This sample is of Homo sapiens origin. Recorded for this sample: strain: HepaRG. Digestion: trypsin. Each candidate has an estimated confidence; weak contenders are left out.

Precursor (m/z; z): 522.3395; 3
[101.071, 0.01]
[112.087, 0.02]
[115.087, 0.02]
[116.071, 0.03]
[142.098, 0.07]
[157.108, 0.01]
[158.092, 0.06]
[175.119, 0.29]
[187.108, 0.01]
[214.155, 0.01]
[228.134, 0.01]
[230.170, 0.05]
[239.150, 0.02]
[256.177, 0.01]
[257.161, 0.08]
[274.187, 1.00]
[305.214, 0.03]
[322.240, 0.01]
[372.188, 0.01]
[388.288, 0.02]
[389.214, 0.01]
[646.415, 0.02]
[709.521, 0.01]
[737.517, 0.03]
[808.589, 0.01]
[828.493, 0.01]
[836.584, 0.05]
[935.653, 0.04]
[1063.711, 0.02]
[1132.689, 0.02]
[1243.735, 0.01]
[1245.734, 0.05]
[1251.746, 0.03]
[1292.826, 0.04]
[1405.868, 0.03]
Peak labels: y1 +R = 175.119 | y2 +V = 274.187 | y3 +D = 389.214 | y7 = 828.493 | b1 +[+304.2071]-K[+304.2071] = 737.517 | b2 +V = 836.584 | b3 +V = 935.653 | b4 +Q = 1063.711 | b6²⁺ +LD = 646.415 | y1-H2O = 157.108 | y1-NH3 = 158.092 | y2-H2O = 256.177 | y2-NH3 = 257.161 | y3-NH3 = 372.188 | a1 = 709.521 | a2 = 808.589 | internal-VQ = 228.134 | imm(Q) = 101.071 | imm(R-NH3) = 112.087 | intact tag = 305.214
Likeliest peptide: [+304.2071]-K[+304.2071]VVQLDVR (99%)
Modified residues: a TMTpro tag on the N-terminus and a TMTpro tag on K1 | Elemental formula: C58[13C]14H127N15[15N]4O18 | Precursor error: +0.6 ppm | Intensity explained: 80% | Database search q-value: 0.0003 | Organism: Homo sapiens | Observed mass: 1563.997 Da | Order taken from the database: none